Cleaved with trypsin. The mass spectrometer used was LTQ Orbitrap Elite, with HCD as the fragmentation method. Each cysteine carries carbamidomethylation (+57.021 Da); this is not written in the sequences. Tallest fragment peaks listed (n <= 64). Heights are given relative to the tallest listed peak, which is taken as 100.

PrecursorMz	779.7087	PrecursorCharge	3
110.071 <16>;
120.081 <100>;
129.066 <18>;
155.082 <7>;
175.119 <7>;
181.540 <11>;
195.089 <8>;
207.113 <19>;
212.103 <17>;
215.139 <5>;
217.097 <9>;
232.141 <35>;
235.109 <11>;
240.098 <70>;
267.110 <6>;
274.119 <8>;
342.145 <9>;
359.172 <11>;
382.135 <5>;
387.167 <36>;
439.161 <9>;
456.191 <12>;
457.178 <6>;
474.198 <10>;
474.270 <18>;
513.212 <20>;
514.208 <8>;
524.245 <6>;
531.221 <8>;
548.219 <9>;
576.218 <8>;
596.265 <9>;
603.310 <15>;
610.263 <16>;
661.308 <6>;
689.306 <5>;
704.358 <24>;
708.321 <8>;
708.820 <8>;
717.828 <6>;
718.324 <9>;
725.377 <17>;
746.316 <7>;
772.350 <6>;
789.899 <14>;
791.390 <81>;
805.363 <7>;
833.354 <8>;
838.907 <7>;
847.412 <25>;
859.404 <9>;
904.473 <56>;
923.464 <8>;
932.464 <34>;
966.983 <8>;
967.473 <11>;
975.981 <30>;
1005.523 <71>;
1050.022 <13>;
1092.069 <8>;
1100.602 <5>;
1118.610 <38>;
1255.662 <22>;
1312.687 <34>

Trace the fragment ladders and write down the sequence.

Precursor m/z = 779.7087, charge = 3+, neutral mass = 2336.104 Da.

y ladder, starting at 19.018 for water plus a proton, read from the C-terminus:
y1 175.119: +156.101 = R
y2 232.141: +57.022 = G
y4 474.270: +242.129 = a gap, perhaps E + L/I, or K + N
y5 603.310: +129.040 = E
y6 704.358: +101.048 = T
y7 791.390: +87.032 = S
y8 904.473: +113.083 = L/I
y9 1005.523: +101.050 = T
y10 1118.610: +113.087 = L/I
y11 1255.662: +137.052 = H
y12 1312.687: +57.025 = G
Subtract the last y ion from the whole peptide (MH+): 1024.42 = an open gap

With a proton (1.007) as the starting point, the b ladder from the N-terminus reads:
b 240.098: +239.091 = an open gap
b 387.167: +147.069 = F
b 474.198: +87.031 = S
b 531.221: +57.023 = G

The complement of y 1312.687 lies 494.21 from b 531.221: an open gap

So far the sequence reads [239.091 Da]FSG[494.21 Da]GHLTLSTE[242.129 Da]GR, with masses in place of the unread parts. Read L as L or I.

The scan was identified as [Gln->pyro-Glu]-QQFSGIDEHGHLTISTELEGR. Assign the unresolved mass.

Gap 239.091 -> [Gln->pyro-Glu]-QQ (239.091)
Gap 494.21 -> IDEH (494.213)
Gap 242.129 -> LE (242.127)
Total: 2336.103 Da calculated, 2336.104 Da from the precursor.

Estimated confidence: very strong
Fragment ions: 120.081 = imm. F; 791.390 = y7; 1005.523 = y9; 240.098 = b2; 904.473 = y8; 1118.610 = y10; 387.167 = b3; 232.141 = y2; 932.464 = y17 2+; 1312.687 = y12; 975.981 = y18 2+; 847.412 = y15 2+; 704.358 = y6; 1255.662 = y11; 207.113 = internal FS-CO; 474.270 = y4; 212.103 = a2; 725.377 = y13 2+; 110.071 = imm. H; 610.263 = b11 2+; 603.310 = y5; 789.899 = y14 2+; 456.191 = b4-H2O; 235.109 = internal FS; 359.172 = a3; 967.473 = y18-NH3 2+; 474.198 = b4; 217.097 = internal FS-H2O; 439.161 = internal DEHG; 708.820 = b13-NH3 2+; 195.089 = internal HG; 708.321 = b13-H2O 2+; 966.983 = y18-H2O 2+; 531.221 = b5; 923.464 = y17-H2O 2+; 175.119 = y1; 267.110 = internal EH; 215.139 = internal LT; 1100.602 = y10-H2O; 382.135 = internal DEH